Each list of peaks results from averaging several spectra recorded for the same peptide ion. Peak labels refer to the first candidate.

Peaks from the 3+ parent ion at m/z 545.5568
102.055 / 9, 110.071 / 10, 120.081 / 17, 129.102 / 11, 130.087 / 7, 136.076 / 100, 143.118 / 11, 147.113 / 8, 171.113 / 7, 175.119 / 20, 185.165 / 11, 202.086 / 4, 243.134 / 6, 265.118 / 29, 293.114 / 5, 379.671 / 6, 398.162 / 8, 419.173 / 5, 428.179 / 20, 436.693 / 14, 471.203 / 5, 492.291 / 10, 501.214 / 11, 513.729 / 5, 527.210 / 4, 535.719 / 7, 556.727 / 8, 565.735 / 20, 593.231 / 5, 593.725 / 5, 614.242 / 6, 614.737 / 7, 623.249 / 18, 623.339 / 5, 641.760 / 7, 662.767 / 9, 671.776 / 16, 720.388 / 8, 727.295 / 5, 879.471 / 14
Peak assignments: 175.119 (y1 +R); 492.291 (y4 +LGF); 623.339 (y5 +M); 720.388 (y6 +P); 501.214 (y8^2+ +E[Cation:K]N); 565.735 (y9^2+ +E); 623.249 (y10^2+ +D); 671.776 (y11^2+ +P); 293.114 (b2 +YE); 556.727 (y9-H2O^2+); 614.242 (y10-H2O^2+); 614.737 (y10-NH3^2+); 662.767 (y11-H2O^2+); 727.295 (y12-H2O^2+); 265.118 (a2); 143.118 (internal LG-CO); 171.113 (internal LG); 102.055 (imm. E); 120.081 (imm. F); 136.076 (imm. Y)
Leading candidate: YEPDEENPMLGFR with a potassium ion in place of a proton (+37.956 Da) (unlocalised)
Confidence: 0.99

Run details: Sample organism: Escherichia coli. MS2 fragmentation method: HCD.